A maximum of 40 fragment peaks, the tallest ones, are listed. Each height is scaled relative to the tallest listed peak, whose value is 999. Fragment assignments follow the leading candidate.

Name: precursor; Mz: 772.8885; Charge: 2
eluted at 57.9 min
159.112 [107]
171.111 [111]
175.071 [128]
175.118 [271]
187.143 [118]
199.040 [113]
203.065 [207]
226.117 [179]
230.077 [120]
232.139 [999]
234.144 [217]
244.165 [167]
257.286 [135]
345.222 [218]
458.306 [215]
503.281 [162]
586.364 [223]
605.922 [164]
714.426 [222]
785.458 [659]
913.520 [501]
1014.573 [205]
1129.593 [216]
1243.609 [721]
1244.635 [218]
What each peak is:
- y2, 232.139
- y7, 785.458
- y8, 913.520
- y1, 175.118
- y5, 586.364
- y6, 714.426
- y3, 345.222
- y10, 1129.593
- y4, 458.306
- b2, 203.065
- y9, 1014.573
- a2, 175.071
- internal-ND, 230.077
- internal-IG, 171.111
Sequences that fit: {"SDVNDTQAQQLIGR": "near certain, 99%"}
Mods: none
Chemical formula: C62H105N21O25
Precursor error: +2.2 ppm
Residues whose order the peaks leave open: S1-D2, V3-N4

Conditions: The proteins underwent trypsin digestion. Instrument of acquisition: Q Exactive.